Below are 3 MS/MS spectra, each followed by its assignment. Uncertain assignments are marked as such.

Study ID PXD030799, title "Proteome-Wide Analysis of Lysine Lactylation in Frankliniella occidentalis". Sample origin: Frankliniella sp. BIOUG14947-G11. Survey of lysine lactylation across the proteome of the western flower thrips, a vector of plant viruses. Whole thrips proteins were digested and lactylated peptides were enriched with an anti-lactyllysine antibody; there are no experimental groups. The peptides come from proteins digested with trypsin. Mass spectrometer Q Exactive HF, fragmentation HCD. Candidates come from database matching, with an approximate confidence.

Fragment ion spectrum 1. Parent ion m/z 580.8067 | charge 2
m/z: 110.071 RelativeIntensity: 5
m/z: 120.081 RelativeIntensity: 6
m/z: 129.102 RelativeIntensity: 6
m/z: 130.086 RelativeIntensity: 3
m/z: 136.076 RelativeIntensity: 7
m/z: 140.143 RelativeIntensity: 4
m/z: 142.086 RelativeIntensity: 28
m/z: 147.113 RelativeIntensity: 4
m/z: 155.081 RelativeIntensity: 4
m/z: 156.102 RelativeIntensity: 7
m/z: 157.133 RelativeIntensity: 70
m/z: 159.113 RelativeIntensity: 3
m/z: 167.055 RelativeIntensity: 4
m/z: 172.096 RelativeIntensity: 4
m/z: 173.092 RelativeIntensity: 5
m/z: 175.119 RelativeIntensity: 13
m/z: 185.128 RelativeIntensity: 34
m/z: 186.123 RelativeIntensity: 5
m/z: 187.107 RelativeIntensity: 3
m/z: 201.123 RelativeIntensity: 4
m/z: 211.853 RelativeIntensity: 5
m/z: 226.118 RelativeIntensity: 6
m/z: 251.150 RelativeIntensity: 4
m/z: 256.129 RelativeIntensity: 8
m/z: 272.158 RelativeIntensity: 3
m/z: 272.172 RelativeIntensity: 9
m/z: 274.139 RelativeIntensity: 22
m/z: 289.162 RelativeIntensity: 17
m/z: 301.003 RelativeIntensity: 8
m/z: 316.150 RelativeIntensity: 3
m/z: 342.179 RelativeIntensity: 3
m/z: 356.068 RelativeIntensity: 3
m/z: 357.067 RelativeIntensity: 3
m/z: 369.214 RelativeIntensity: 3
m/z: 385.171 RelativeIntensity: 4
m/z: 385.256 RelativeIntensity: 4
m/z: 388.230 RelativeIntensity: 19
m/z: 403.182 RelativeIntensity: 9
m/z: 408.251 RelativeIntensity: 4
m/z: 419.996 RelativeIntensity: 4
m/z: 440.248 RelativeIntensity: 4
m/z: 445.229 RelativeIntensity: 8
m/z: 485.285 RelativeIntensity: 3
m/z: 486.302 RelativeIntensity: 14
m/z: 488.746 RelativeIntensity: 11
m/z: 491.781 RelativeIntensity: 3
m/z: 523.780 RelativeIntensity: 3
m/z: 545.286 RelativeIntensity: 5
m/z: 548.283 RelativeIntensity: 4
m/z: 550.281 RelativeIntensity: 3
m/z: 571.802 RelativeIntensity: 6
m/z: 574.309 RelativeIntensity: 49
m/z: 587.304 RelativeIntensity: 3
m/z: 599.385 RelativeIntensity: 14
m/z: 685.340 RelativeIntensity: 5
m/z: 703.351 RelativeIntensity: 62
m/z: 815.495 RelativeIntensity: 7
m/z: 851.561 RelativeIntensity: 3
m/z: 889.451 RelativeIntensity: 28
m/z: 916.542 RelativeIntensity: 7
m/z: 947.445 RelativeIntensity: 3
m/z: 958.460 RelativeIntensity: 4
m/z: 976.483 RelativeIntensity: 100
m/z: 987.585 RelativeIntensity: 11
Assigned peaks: 175.119 = y1 +R | 289.162 = y2 +N | 388.230 = y3 +V | 574.309 = y4 +W | 703.351 = y5 +E | 889.451 = y6 +K[Carboxymethyl] | 445.229 = y6²⁺ | 976.483 = y7 +S | 488.746 = y7²⁺ | 545.286 = y8²⁺ +L | 185.128 = b2 +AL | 272.158 = b3 +S | 587.304 = b5 +K[Carboxymethyl]E | 685.340 = y5-H2O | 440.248 = b4-H2O | 157.133 = a2 | 571.802 = parent-H2O²⁺ | 201.123 = internal LS | 256.129 = internal SK[Carboxymethyl]-H2O | 274.139 = internal SK[Carboxymethyl] | 316.150 = internal K[Carboxymethyl]E | 385.171 = internal SK[Carboxymethyl]E-H2O | 403.182 = internal SK[Carboxymethyl]E
First choice: ALSK[Carboxymethyl]EWVNR (prob. 0.75)

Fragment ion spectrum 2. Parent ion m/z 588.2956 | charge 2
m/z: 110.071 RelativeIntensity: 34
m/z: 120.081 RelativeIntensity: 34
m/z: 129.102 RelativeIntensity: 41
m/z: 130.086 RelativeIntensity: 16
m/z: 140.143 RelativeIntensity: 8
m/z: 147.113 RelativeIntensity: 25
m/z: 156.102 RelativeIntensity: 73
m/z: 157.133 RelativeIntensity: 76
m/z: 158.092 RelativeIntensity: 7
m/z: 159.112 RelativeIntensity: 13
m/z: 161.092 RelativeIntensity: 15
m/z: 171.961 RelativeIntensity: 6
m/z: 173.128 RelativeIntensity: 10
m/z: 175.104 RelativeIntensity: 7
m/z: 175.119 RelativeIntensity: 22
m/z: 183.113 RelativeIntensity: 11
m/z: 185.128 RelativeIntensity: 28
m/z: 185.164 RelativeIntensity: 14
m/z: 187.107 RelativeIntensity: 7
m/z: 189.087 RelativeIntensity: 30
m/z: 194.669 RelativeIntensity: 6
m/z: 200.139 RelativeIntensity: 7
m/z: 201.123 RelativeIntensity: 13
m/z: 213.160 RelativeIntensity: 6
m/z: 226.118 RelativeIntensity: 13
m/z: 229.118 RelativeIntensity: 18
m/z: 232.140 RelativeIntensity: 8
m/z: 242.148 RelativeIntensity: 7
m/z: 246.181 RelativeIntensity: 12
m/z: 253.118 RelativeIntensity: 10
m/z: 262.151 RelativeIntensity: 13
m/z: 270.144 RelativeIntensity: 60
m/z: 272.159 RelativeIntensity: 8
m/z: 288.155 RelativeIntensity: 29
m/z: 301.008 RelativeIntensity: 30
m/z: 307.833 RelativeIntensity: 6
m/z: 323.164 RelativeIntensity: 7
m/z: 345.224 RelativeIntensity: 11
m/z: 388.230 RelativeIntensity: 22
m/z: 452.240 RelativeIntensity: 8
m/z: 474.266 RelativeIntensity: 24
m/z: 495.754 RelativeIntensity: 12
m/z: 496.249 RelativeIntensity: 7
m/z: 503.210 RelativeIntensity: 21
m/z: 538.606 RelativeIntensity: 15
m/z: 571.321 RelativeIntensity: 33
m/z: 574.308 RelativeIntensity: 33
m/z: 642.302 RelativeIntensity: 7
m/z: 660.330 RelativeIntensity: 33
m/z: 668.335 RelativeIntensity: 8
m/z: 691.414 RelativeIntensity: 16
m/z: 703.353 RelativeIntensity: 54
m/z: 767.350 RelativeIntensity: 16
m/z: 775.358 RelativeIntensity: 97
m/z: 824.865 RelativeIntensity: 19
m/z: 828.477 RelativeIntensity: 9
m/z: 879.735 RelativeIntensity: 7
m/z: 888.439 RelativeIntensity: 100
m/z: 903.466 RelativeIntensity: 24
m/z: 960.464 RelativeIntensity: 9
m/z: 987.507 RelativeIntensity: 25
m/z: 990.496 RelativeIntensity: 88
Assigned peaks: 175.119 = y1 +R | 345.224 = y3 +GI | 474.266 = y4 +E | 660.330 = y6 +AD | 775.358 = y7 +D | 888.439 = y8 +L | 987.507 = y9 +V | 189.087 = b2 +TS | 288.155 = b3 +V | 158.092 = y1-NH3 | 270.144 = b3-H2O | 161.092 = a2
First choice: TSVLDADEGIR (prob. 0.90)
Cleavage: one end was not made by the enzyme

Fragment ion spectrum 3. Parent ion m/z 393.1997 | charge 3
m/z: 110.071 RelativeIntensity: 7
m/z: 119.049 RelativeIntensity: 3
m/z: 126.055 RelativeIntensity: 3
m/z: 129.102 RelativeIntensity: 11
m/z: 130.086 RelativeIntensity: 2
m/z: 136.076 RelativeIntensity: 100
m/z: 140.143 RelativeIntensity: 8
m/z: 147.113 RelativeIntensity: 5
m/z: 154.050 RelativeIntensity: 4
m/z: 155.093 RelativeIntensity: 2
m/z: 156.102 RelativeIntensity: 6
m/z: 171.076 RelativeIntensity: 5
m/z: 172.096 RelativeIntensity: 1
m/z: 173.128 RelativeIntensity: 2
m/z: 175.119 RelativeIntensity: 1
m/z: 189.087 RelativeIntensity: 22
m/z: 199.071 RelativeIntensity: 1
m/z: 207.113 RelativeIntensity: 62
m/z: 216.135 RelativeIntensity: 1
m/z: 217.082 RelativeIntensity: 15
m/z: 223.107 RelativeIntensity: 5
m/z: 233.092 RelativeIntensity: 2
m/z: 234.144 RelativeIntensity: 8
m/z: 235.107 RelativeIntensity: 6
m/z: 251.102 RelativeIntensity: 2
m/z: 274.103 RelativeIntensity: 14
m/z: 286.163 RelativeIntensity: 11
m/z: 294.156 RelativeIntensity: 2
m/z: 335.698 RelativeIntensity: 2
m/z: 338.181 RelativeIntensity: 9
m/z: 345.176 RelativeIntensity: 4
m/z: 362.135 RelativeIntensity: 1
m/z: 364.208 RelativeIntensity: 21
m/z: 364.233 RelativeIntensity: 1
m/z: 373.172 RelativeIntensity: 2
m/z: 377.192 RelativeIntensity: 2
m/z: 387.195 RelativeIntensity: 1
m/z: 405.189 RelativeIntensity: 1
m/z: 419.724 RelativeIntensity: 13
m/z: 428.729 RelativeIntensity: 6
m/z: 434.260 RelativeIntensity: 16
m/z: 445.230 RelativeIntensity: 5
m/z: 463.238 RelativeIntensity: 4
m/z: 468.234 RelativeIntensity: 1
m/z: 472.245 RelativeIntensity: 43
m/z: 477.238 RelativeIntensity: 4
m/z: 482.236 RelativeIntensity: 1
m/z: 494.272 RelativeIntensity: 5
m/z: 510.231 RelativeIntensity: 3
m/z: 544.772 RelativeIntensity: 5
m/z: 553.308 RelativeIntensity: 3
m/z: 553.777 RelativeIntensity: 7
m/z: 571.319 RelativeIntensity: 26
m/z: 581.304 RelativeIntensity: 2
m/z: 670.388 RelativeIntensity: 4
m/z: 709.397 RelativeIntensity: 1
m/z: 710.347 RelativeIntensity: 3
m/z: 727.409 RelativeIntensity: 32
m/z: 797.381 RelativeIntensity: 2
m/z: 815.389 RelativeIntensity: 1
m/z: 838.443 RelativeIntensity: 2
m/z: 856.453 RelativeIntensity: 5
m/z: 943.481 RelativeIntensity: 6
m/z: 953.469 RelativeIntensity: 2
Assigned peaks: 147.113 = y1 +K | 234.144 = y2 +S | 434.260 = y3 +K[Lactyl] | 571.319 = y4 +H | 286.163 = y4²⁺ | 670.388 = y5 +V | 335.698 = y5²⁺ | 727.409 = y6 +G | 364.208 = y6²⁺ | 856.453 = y7 +E | 428.729 = y7²⁺ | 943.481 = y8 +S | 472.245 = y8²⁺ | 553.777 = y9²⁺ +Y | 235.107 = b2 +AY | 129.102 = y1-H2O | 130.086 = y1-NH3 | 216.135 = y2-H2O | 553.308 = y4-H2O | 709.397 = y6-H2O | 838.443 = y7-H2O | 419.724 = y7-H2O²⁺ | 463.238 = y8-H2O²⁺ | 544.772 = y9-H2O²⁺ | 207.113 = a2 | 387.195 = parent-H2O³⁺ | 189.087 = internal SE-CO | 199.071 = internal SE-H2O | 217.082 = internal SE | 223.107 = internal YS-CO | 233.092 = internal YS-H2O | 251.102 = internal YS | 274.103 = internal SEG | 294.156 = internal GVH | 338.181 = internal HK[Lactyl] | 373.172 = internal SEGV | 494.272 = internal GVHK[Lactyl] | 110.071 = imm. H | 136.076 = imm. Y
First choice: AYSEGVHK[Lactyl]SK (prob. 0.90)